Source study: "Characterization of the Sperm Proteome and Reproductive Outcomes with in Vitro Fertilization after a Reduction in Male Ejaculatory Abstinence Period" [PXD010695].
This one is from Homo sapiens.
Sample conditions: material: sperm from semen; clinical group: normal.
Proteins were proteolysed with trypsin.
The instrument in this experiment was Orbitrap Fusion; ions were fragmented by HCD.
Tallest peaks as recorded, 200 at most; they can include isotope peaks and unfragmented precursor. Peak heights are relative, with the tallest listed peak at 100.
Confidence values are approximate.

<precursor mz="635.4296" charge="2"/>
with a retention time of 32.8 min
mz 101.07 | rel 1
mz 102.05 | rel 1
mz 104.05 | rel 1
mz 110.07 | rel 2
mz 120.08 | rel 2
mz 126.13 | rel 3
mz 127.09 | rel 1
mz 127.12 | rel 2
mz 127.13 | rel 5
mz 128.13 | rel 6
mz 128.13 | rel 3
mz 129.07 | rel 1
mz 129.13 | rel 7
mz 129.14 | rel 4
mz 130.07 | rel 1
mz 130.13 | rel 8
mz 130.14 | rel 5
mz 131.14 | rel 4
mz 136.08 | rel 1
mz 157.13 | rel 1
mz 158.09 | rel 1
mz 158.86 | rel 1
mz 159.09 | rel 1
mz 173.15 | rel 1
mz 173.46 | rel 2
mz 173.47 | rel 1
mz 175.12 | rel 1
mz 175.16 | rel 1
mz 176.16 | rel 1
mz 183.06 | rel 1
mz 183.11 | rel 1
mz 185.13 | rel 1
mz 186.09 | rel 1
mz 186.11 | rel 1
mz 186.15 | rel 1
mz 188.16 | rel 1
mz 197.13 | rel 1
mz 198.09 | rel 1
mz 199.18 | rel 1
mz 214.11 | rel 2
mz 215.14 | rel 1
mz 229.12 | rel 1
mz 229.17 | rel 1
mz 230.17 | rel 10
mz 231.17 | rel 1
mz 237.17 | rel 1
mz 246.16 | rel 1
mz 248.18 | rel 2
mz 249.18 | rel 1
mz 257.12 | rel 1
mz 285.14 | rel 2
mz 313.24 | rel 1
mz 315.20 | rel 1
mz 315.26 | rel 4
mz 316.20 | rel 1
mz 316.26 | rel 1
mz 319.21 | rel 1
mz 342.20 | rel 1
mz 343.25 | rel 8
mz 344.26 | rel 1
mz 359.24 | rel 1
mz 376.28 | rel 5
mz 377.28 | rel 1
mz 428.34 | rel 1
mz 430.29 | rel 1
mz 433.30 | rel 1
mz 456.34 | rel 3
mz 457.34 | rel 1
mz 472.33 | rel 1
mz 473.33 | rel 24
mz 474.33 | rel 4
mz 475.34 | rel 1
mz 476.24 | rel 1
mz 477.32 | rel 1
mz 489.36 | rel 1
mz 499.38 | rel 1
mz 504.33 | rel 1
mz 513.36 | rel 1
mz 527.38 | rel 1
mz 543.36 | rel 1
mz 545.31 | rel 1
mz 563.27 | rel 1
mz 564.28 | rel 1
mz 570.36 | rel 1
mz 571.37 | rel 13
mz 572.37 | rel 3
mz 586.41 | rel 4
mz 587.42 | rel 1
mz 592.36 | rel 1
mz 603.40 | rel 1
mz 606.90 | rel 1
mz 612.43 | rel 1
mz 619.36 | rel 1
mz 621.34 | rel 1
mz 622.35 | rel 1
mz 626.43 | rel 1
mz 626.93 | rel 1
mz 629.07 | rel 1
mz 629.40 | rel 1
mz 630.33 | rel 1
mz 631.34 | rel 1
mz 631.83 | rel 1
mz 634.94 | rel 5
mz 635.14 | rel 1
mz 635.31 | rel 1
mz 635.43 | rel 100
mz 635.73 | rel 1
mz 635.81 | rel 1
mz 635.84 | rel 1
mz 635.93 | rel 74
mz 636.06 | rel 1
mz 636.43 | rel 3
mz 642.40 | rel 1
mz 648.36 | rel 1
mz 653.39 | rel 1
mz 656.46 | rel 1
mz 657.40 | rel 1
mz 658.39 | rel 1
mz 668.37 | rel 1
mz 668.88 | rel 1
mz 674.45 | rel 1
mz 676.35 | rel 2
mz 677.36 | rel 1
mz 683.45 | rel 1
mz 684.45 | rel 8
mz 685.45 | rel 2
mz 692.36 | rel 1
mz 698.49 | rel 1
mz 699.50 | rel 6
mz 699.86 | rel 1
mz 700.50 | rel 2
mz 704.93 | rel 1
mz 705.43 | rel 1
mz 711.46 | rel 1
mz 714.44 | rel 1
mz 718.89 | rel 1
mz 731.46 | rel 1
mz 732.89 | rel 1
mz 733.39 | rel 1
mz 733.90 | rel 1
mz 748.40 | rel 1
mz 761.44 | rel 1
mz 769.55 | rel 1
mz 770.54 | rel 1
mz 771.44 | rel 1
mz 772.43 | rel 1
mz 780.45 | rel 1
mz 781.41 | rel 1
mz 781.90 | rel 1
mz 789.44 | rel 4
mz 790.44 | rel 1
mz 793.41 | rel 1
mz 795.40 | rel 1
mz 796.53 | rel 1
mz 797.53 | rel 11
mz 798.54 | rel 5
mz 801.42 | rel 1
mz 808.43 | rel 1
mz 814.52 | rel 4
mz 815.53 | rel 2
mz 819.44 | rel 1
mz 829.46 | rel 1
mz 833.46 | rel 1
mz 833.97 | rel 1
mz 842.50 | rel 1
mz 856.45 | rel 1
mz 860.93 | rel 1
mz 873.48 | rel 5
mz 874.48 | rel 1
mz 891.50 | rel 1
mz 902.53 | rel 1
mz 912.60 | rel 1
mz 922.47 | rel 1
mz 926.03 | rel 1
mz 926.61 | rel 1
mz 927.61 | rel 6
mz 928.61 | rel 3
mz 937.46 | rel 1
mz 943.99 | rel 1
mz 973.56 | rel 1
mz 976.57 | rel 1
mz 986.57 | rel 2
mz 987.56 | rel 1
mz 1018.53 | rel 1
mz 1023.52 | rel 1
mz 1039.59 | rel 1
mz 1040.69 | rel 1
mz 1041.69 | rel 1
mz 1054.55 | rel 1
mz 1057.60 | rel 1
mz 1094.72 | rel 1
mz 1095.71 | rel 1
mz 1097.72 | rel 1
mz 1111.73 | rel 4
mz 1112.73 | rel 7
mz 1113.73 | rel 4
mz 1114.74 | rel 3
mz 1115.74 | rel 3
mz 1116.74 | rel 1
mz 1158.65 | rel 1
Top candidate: [+229.1629]-IIDLLPK[+229.1629], probability 0.50; [+229.1629]-LLDLLPK[+229.1629], probability 0.50
Leucine and isoleucine cannot be told apart here.
Precursor neutral mass: 1268.845 Da
Fragment assignments, assuming the first: 376.28 -> y1 +K[+229.1629], 473.33 -> y2 +P, 586.41 -> y3 +L, 699.50 -> y4 +L, 814.52 -> y5 +D, 927.61 -> y6 +I, 343.25 -> b1 +[+229.1629]-I, 456.34 -> b2 +I, 571.37 -> b3 +D, 684.45 -> b4 +L, 797.53 -> b5 +L, 315.26 -> a1, 428.34 -> a2, 656.46 -> a4, 626.43 -> p-H2O++, 635.43 -> p++, 229.12 -> ID internal, 342.20 -> IDL internal, 230.17 -> cleaved tag, 126.13 -> reporter ion, 127.12 -> reporter ion, 127.13 -> reporter ion, 128.13 -> reporter ion, 128.13 -> reporter ion, 129.13 -> reporter ion, 129.14 -> reporter ion, 130.13 -> reporter ion, 130.14 -> reporter ion, 131.14 -> reporter ion, 231.17 -> cleaved tag 13C, 316.26 -> a1 13C, 344.26 -> b1 13C, 377.28 -> y1 13C, 457.34 -> b2 13C, 474.33 -> y2 13C, 572.37 -> b3 13C, 587.42 -> y3 13C, 626.93 -> p-H2O++ 13C, 685.45 -> b4 13C, 700.50 -> y4 13C, 798.54 -> b5 13C, 815.53 -> y5 13C, 928.61 -> y6 13C